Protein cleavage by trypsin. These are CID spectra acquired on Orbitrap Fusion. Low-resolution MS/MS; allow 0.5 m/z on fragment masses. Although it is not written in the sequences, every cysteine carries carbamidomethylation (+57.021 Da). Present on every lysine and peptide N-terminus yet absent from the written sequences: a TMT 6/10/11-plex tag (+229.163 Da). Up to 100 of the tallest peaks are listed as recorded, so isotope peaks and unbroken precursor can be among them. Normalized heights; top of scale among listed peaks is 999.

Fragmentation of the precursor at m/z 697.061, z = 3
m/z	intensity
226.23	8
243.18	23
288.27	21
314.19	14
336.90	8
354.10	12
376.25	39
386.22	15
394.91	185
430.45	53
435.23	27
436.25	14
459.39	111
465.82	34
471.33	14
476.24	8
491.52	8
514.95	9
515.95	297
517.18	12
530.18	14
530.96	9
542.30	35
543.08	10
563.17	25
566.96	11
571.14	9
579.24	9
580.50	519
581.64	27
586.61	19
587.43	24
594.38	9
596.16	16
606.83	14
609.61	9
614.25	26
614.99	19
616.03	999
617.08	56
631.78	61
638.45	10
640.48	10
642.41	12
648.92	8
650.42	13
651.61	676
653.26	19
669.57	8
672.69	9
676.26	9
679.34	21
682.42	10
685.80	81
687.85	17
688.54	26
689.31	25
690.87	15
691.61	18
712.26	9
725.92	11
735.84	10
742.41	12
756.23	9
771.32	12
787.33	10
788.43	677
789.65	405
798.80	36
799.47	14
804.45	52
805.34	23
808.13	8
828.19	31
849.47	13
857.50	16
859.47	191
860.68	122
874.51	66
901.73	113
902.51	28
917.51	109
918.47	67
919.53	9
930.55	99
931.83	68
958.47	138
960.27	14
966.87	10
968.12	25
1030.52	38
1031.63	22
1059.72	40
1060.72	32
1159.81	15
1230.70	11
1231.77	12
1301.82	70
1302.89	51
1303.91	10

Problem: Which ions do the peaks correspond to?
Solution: 288.27 y2 +IR | 435.23 y3 +F | 788.43 y6 +PQQ | 394.91 y6(2+) | 859.47 y7 +A | 430.45 y7(2+) | 930.55 y8 +A | 465.82 y8(2+) | 542.30 b3 +QLA | 804.45 b5 +FD | 917.51 b6 +L | 459.39 b6(2+) | 1030.52 b7 +L | 515.95 b7(2+) | 580.50 b8(2+) +E | 616.03 b9(2+) +A | 1301.82 b10 +A | 651.61 b10(2+) | 828.19 b13(2+) +PQQ | 901.73 b14(2+) +F | 958.47 b15(2+) +I | 805.34 b5+i | 918.47 b6+i | 1031.63 b7+i | 1302.89 b10+i

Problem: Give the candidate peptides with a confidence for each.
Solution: QLAFDLLEAAPQQFIR
Assignment confidence: 0.99